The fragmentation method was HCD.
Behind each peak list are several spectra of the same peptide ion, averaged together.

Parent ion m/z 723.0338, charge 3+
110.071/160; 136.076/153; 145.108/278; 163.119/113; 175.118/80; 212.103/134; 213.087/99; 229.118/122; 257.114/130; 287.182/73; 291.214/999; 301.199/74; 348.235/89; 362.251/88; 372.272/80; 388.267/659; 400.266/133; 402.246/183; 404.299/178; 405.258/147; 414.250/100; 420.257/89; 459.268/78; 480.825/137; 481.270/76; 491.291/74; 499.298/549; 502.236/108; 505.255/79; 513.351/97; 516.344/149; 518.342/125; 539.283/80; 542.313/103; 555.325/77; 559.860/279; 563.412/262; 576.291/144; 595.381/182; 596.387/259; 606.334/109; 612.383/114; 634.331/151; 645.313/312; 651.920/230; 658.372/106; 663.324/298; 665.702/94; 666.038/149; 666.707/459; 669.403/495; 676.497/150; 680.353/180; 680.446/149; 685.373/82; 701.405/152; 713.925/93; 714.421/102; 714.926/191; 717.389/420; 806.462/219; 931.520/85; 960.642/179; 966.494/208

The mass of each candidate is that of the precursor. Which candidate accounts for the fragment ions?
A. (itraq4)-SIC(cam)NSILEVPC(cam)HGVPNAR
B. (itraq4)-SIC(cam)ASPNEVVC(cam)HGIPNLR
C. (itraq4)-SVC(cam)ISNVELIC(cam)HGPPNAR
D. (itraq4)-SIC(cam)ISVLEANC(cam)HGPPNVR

Best fit: B
Count of matched b and y ions: 2 for A, 10 for B, 1 for C and 2 for D.

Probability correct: 0.99
Fragment assignments:
110.071,H immonium
145.108,tag ion
175.118,y1+
402.246,y3+
499.298,y4+
505.255,b3+
539.283,int PNEVV
576.291,b4+
612.383,y5+
645.313,b5-H2O+
663.324,b5+
669.403,y6+
806.462,y7+
966.494,y8+